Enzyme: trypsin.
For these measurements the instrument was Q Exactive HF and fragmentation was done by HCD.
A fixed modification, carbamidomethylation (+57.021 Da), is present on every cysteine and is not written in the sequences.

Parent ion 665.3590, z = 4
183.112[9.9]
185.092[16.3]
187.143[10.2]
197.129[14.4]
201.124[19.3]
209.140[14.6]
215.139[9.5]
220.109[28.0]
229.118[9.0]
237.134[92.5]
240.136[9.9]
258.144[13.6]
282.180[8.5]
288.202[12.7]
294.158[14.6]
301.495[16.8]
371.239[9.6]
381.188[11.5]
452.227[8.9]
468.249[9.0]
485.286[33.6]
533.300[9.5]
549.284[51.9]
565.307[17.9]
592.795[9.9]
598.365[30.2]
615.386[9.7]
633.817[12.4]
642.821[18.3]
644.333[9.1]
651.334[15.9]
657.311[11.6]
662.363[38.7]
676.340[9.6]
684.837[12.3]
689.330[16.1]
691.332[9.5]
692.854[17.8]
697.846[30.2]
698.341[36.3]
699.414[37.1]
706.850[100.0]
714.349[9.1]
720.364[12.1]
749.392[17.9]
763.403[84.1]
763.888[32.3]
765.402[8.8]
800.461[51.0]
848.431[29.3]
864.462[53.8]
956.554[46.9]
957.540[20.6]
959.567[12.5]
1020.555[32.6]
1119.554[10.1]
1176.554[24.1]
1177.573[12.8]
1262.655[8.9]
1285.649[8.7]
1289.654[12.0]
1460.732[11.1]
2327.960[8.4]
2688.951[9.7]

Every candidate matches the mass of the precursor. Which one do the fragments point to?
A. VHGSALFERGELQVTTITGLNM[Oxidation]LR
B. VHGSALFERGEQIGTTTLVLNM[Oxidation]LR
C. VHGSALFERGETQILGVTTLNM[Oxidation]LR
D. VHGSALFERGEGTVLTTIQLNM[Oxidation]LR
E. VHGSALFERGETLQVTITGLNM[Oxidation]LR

Answer: C

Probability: 0.99
Fragment annotation: 706.850 -> b13^2, 237.134 -> b2, 763.403 -> y6, 864.462 -> y7, 549.284 -> y4, 800.461 -> y7-CH4SO, 956.554 -> y9-CH4SO, 662.363 -> y5, 699.414 -> y6-CH4SO, 698.341 -> b13-NH3^2, 485.286 -> y4-CH4SO, 1020.555 -> y9, 598.365 -> y5-CH4SO, 697.846 -> b13-H2O^2, 848.431 -> b16^2, 201.124 -> int. VT, 642.821 -> b12^2, 565.307 -> b6, 209.140 -> a2, 294.158 -> b3, 197.129 -> int. TL-H2O, 258.144 -> int. GVT, 1177.573 -> b22-NH3^2, 288.202 -> y2, 633.817 -> b12-H2O^2, 381.188 -> b4, 187.143 -> int. TL-CO, 240.136 -> int. GVT-H2O, 183.112 -> int. VT-H2O, 371.239 -> y3-CH4SO, 215.139 -> int. TL, 452.227 -> b5